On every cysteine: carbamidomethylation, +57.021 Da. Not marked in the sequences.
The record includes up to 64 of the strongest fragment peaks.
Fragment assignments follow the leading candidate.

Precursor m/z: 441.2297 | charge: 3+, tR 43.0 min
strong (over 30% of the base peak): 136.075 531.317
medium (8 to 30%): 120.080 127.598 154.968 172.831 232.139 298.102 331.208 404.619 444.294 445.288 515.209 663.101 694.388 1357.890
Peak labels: y2 +GR 232.14, y3 +V 331.21, y4 +L 444.29, y5 +S 531.32, y6 +Y 694.39, b5 515.21, b3-H2O 298.10, Imm-Y 136.08
Possible sequences: {"EDAAQIYSLVGR": "firm, 99%"}
Modified residues: none; Formula: C57H92N16O20; Error: -0.1 ppm; Matched intensity: 74%

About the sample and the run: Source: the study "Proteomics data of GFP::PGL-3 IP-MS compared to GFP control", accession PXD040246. Sample organism: Caenorhabditis elegans. Cleaved with trypsin. The instrument in this experiment was Orbitrap Exploris 480; ions were fragmented by HCD.